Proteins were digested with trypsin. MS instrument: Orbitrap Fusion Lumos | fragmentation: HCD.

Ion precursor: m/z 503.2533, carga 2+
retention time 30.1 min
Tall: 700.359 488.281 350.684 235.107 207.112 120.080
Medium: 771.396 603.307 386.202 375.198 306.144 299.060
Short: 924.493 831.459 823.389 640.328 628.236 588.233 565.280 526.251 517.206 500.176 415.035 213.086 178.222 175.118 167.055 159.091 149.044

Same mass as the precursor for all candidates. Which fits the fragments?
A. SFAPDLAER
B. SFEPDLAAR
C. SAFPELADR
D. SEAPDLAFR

It's A: SFAPDLAER. How many b and y ions does each candidate match? 10 for A, 4 for B, 5 for C and 1 for D.

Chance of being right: 99%
Fragment annotation: 175.118 (y1) | 375.198 (y3) | 488.281 (y4) | 603.307 (y5) | 700.359 (y6) | 350.684 (y6++) | 771.396 (y7) | 386.202 (y7++) | 235.107 (b2) | 306.144 (b3) | 207.112 (a2) | 213.086 (internal PD) | 526.251 (internal PDLAE) | 120.080 (F immonium)